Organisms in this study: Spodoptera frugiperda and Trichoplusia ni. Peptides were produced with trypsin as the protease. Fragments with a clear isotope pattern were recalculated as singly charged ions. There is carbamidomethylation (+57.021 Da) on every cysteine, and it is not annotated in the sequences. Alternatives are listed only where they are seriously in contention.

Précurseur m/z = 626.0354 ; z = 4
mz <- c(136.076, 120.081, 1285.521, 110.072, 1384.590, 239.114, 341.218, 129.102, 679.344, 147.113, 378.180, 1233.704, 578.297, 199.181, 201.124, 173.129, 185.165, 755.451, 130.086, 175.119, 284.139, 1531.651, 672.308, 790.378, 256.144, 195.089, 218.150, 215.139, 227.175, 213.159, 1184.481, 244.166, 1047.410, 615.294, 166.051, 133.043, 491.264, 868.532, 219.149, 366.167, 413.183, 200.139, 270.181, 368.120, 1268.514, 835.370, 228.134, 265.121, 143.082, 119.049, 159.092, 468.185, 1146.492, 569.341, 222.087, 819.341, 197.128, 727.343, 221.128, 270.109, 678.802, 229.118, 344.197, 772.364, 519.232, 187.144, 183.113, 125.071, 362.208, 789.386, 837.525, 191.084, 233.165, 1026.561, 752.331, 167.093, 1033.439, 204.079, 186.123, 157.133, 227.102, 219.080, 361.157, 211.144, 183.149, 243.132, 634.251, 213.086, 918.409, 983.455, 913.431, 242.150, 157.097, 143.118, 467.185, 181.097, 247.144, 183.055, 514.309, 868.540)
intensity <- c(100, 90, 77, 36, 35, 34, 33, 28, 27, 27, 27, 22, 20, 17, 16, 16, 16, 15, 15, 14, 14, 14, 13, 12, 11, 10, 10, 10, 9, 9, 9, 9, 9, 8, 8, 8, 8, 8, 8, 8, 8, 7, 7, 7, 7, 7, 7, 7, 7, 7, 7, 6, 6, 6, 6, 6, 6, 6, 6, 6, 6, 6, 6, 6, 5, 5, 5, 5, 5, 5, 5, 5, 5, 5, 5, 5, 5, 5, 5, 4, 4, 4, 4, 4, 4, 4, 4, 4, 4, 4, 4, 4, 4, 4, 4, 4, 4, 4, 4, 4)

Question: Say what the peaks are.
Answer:
147.113	y1 +K
218.150	y2 +A
378.180	y3 +C
491.264	y4 +I
578.297	y5 +S
679.344	y6 +T
239.114	b2 +TH
468.185	b4 +ND
819.341	b7 +FGF
918.409	b8 +V
1033.439	b9 +D
1285.521	b11 +HD
1384.590	b12 +V
1531.651	b13 +F
129.102	y1-H2O
130.086	y1-NH3
200.139	y2-H2O
201.124	y2-NH3
361.157	y3-NH3
789.386	y7-H2O
790.378	y7-NH3
219.149	int. FV-CO
247.144	int. FV
368.120	int. DHD
467.185	int. VDHD
110.072	imm(H)
120.081	imm(F)
133.043	imm(C(cam))
136.076	imm(Y)

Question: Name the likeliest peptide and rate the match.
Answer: THNDFGFVDHDVFYQTSICAK (almost certain, 99%)

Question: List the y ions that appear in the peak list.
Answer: y1, y2, y3, y4, y5 and y6.

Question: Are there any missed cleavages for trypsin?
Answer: No.